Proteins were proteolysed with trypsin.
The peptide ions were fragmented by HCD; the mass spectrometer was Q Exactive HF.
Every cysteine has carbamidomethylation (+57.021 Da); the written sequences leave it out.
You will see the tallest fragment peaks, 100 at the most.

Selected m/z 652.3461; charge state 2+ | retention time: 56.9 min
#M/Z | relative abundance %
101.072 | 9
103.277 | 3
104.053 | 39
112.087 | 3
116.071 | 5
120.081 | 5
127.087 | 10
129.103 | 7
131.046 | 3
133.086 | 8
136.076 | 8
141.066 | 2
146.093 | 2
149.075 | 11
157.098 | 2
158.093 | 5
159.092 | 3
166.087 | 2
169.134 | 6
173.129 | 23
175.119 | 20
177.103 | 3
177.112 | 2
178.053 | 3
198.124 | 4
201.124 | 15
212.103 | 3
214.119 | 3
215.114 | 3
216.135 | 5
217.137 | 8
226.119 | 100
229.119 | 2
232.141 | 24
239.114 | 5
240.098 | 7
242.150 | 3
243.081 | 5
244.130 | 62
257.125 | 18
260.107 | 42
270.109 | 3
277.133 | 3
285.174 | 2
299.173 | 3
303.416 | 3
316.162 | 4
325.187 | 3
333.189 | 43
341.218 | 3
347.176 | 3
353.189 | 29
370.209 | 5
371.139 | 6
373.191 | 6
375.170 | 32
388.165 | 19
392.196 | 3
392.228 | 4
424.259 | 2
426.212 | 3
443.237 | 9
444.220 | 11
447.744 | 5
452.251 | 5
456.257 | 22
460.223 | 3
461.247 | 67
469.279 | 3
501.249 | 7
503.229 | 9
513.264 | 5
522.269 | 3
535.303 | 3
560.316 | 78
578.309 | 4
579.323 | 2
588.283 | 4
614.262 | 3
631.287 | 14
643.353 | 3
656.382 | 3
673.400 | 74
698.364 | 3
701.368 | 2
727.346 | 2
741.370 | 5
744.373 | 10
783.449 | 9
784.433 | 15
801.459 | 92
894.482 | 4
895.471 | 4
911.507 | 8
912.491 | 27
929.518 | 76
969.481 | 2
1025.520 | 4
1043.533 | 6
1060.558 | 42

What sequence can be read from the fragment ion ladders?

At charge 2+, a precursor m/z of 652.3461 gives a neutral mass of 1302.678 Da.

y ions in order from the C-terminus, measured from water plus a proton (19.018):
y1 175.119: +156.101 = R
y2 232.141: +57.022 = G
y3 333.189: +101.048 = T
y4 461.247: +128.058 = Q
y5 560.316: +99.069 = V
y6 673.400: +113.084 = L/I
y7 801.459: +128.059 = Q
y8 929.518: +128.059 = Q
y9 1060.558: +131.040 = M
Gap from the last y ion to MH+: 243.13 = tentatively D + K, or R + S, order unknown

b series read N-terminus first; origin at a proton (1.007):
b1 131.046: +130.039 = S with the terminal +43.01
b2 244.130: +113.084 = L/I
b3 375.170: +131.040 = M
b4 503.229: +128.059 = Q
b5 631.287: +128.058 = Q
b6 744.373: +113.086 = L/I

matched_peptide = (+43.01)-SIMQQLVQTGR; calculated_mass = 1302.671 Da. The ladders do not distinguish L from I.

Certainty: 85%
Labelled peaks:
* 226.119 = b2-H2O
* 801.459 = y7
* 560.316 = y5
* 929.518 = y8
* 673.400 = y6
* 461.247 = y4
* 244.130 = b2
* 333.189 = y3
* 260.107 = int. MQ
* 1060.558 = y9
* 104.053 = imm. M
* 375.170 = b3
* 912.491 = y8-NH3
* 232.141 = y2
* 456.257 = y8-H2O^2
* 175.119 = y1
* 388.165 = int. MQQ
* 257.125 = int. QQ
* 784.433 = y7-NH3
* 631.287 = b5
* 444.220 = y4-NH3
* 744.373 = b6
* 101.072 = imm. Q
* 443.237 = y4-H2O
* 783.449 = y7-H2O
* 503.229 = b4
* 911.507 = y8-H2O
* 501.249 = int. IMQQ
* 1043.533 = y9-NH3
* 373.191 = int. IMQ
* 216.135 = a2
* 370.209 = int. QQL
* 158.093 = y1-NH3
* 316.162 = y3-NH3
* 392.228 = y7-H2O^2
* 242.150 = int. QL
* 469.279 = int. QQLV
* 112.087 = imm. R-NH3
* 341.218 = int. QLV
* 131.046 = b1
* 347.176 = a3
* 614.262 = b5-NH3
* 522.269 = y9-NH3^2
* 215.114 = y2-NH3
* 727.346 = b6-NH3